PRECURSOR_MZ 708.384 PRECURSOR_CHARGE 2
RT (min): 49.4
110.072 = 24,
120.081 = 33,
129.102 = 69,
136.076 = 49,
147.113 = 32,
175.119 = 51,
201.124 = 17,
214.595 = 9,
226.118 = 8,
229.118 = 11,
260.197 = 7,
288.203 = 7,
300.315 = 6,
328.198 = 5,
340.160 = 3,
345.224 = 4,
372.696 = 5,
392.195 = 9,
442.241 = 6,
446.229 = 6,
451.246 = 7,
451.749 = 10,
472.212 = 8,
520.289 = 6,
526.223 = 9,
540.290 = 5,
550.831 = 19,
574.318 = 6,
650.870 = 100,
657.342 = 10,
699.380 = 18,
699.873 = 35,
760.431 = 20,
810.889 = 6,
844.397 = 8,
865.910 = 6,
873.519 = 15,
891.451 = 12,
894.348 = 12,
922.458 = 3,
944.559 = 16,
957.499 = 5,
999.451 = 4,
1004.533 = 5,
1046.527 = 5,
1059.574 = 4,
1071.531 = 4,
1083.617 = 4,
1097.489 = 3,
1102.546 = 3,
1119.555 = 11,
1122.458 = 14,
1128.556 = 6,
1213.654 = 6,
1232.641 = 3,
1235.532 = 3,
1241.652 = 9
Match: DAERAISTLNGLR
Assignment confidence: 99%
Runners-up: none in contention
Formula: C58H102N20O21 | Monoisotopic mass: 1414.7528 Da | Intensity explained: 46% | Bond coverage: 9 of 12 | Protein match: ELAV-like protein 1 (Elavl1, P70372) | Protein's organism: Mus musculus | Precursor neutral mass: 1414.753 Da | Order not shown by the fragments: A2-E3, S7-L9
Matched peaks:
110.072 = 24 <unknown>,
120.081 = 33 <unknown>,
129.102 = 69 <unknown>,
136.076 = 49 <unknown>,
147.113 = 32 <unknown>,
175.119 = 51 <y1>,
201.124 = 17 <int(IS)>,
214.595 = 9 <unknown>,
226.118 = 8 <unknown>,
229.118 = 11 <unknown>,
260.197 = 7 <unknown>,
288.203 = 7 <y2>,
300.315 = 6 <unknown>,
328.198 = 5 <y3-NH3>,
340.160 = 3 <unknown>,
345.224 = 4 <y3>,
372.696 = 5 <unknown>,
392.195 = 9 <unknown>,
442.241 = 6 <y4-NH3>,
446.229 = 6 <unknown>,
451.246 = 7 <unknown>,
451.749 = 10 <unknown>,
472.212 = 8 <b4>,
520.289 = 6 <unknown>,
526.223 = 9 <b5-NH3>,
540.290 = 5 <unknown>,
550.831 = 19 <y10^2+>,
574.318 = 6 <unknown>,
650.870 = 100 <y12^2+>,
657.342 = 10 <unknown>,
699.380 = 18 <precursor-H2O^2+>,
699.873 = 35 <precursor-NH3^2+>,
760.431 = 20 <y7>,
810.889 = 6 <unknown>,
844.397 = 8 <unknown>,
865.910 = 6 <unknown>,
873.519 = 15 <y8>,
891.451 = 12 <unknown>,
894.348 = 12 <unknown>,
922.458 = 3 <unknown>,
944.559 = 16 <y9>,
957.499 = 5 <b9>,
999.451 = 4 <unknown>,
1004.533 = 5 <unknown>,
1046.527 = 5 <unknown>,
1059.574 = 4 <unknown>,
1071.531 = 4 <unknown>,
1083.617 = 4 <y10-NH3>,
1097.489 = 3 <unknown>,
1102.546 = 3 <unknown>,
1119.555 = 11 <unknown>,
1122.458 = 14 <unknown>,
1128.556 = 6 <b11>,
1213.654 = 6 <a12>,
1232.641 = 3 <unknown>,
1235.532 = 3 <unknown>,
1241.652 = 9 <b12>
Probably co-isolated: KDDEENYLDLFSHKNMK, charge 3, m/z 709.33; its peaks: y1 = 147.113, y3 = 392.195, y4 = 520.289, y7 = 891.451, b7 = 894.348, y8 = 1004.533, y9 = 1119.555, b9 = 1122.458, y10 = 1232.641

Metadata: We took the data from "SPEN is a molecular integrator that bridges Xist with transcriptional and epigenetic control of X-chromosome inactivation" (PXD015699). Derived from Mus musculus. Experimental condition: material: nuclear extract; extract: GFP-trap immunoprecipitate. Digestion: trypsin. Data were collected with HCD fragmentation on Q Exactive HF-X.